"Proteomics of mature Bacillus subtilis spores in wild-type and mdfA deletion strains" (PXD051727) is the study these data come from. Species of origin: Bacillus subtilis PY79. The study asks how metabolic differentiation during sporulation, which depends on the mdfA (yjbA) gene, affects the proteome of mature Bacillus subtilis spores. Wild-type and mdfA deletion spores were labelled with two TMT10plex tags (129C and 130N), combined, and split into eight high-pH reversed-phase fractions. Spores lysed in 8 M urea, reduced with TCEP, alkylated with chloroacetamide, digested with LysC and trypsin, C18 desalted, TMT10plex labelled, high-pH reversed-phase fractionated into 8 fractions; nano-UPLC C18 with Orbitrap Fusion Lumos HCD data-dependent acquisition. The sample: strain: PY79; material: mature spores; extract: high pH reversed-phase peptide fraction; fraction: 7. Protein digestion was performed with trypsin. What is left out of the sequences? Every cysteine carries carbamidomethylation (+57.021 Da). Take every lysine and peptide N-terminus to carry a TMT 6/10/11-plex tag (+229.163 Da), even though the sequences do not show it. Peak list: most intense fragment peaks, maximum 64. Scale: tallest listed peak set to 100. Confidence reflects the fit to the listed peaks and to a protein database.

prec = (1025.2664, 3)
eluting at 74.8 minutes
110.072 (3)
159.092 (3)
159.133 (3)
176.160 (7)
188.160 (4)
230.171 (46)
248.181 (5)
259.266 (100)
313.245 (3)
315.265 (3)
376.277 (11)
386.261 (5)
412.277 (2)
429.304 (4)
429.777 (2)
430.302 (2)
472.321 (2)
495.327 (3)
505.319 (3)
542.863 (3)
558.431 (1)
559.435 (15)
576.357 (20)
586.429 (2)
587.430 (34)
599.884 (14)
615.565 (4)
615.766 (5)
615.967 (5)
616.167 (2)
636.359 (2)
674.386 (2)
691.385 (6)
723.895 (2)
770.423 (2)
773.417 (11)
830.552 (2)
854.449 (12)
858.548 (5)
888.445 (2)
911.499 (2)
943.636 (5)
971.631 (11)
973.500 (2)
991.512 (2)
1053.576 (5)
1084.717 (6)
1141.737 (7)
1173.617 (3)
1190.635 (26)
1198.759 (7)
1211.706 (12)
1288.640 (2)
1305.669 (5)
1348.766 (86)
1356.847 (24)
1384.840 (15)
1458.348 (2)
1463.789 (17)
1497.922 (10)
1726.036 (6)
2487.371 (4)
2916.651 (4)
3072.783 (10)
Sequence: KPSSILGGWIIN[+0.9840]HKYDAEK
How sure: very high, 99%
Mods: deamidation on N12
Molecular formula: C131[13C]16H233N29[15N]4O37
Error: -0.3 ppm
Explained intensity: 65%
From protein: Spore coat protein E (cotE, P14016)
Species: Bacillus subtilis
Labelled peaks: 1348.77 -> y7 | 230.17 -> tag ion | 587.43 -> b1 | 1356.85 -> a9 | 576.36 -> y3 | 1463.79 -> y8 | 1384.84 -> b9 | 559.44 -> a1 | 599.88 -> b8++ | 854.45 -> y5 | 1211.71 -> y6 | 376.28 -> y1 | 773.42 -> int(N[+0.9840]HKY) | 971.63 -> b5 | 1497.92 -> b10 | 1198.76 -> b8 | 1141.74 -> b7 | 1084.72 -> b6 | 691.39 -> y4 | 1726.04 -> b12 | 943.64 -> a5 | 858.55 -> b4 | 386.26 -> b3++ | 2487.37 -> y18 | 159.09 -> imm. W | 505.32 -> y2 | 495.33 -> int(HK) | 542.86 -> b6++ | 110.07 -> imm. H | 429.78 -> b4++ | 830.55 -> a4 | 636.36 -> int(KYD)